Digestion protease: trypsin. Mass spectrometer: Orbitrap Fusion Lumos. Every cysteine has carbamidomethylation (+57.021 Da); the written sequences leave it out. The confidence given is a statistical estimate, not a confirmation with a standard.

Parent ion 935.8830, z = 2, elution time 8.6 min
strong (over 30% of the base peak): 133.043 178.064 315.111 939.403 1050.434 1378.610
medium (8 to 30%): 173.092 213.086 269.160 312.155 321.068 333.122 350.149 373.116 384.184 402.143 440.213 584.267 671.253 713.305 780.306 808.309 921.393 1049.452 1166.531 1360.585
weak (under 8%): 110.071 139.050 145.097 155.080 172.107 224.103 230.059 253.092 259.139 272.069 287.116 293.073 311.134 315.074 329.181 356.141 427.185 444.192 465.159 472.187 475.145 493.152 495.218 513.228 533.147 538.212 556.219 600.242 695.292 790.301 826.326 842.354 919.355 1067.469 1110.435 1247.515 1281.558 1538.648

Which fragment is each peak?
imm H 110.071
imm C(cam) 133.043
a2 145.097
b2-H2O 155.080
b2 173.092
PD internal 213.086
DH internal 253.092
y2 269.160
CC-CO internal 293.073
PDV internal 312.155
b3-H2O 315.111
CC internal 321.068
b3 333.122
CPD internal 373.116
y3 384.184
PDVQ internal 440.213
a4 465.159
CPDV internal 472.187
b4-H2O 475.145
b4 493.152
y4-H2O 495.218
y4 513.228
CCPD internal 533.147
y5 584.267
PEEAED internal 671.253
y6-H2O 695.292
y6 713.305
y7 842.354
y8-H2O 921.393
y8 939.403
y9-H2O 1049.452
y9-NH3 1050.434
y9 1067.469
y10 1166.531
y11 1281.558
y12 1378.610
y13 1538.648

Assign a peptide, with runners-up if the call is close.
ATCCPDVQPEEAEDHL (almost certain, 99%)

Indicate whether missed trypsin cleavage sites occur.
No, none.

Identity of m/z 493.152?
mz=493.152; ion=b4; description=the first 4 residues (ATCC), charge 1+